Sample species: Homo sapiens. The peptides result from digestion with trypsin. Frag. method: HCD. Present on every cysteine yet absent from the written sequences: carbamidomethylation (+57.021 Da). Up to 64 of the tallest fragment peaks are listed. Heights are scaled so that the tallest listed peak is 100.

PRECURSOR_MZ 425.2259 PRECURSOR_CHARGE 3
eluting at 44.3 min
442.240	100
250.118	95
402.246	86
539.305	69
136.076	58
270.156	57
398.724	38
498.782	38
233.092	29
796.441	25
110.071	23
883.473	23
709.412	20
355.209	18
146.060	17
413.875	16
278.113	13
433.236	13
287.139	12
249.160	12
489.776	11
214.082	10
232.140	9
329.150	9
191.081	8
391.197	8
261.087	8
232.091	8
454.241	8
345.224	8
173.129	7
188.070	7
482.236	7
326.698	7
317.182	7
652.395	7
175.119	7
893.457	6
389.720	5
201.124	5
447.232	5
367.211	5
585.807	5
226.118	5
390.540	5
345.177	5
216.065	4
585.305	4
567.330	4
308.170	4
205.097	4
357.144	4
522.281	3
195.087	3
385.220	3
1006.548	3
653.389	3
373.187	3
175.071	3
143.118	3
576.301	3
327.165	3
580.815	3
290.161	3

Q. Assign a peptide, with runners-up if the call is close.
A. NYLSSGLHGLGR
Confidence: secure, 99%

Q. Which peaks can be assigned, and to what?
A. imm. H at 110.071, imm. Y at 136.076, internal LS-CO at 173.129, internal SS at 175.071, y1 at 175.119, internal HG at 195.087, internal LS at 201.124, internal SSG-H2O at 214.082, internal SSG at 232.091, y2 at 232.140, a2 at 250.118, b2-NH3 at 261.087, y5(2+) at 270.156, b2 at 278.113, internal GLH at 308.170, y6(2+) at 326.698, internal LSSG at 345.177, y3 at 345.224, y7(2+) at 355.209, b3-H2O at 373.187, y4-NH3 at 385.220, y8-H2O(2+) at 389.720, b3 at 391.197, y8(2+) at 398.724, y4 at 402.246, y9-H2O(2+) at 433.236, y9(2+) at 442.240, y10-H2O(2+) at 489.776, y10(2+) at 498.782, y5-NH3 at 522.281, y5 at 539.305, y7 at 709.412, y8 at 796.441, y9 at 883.473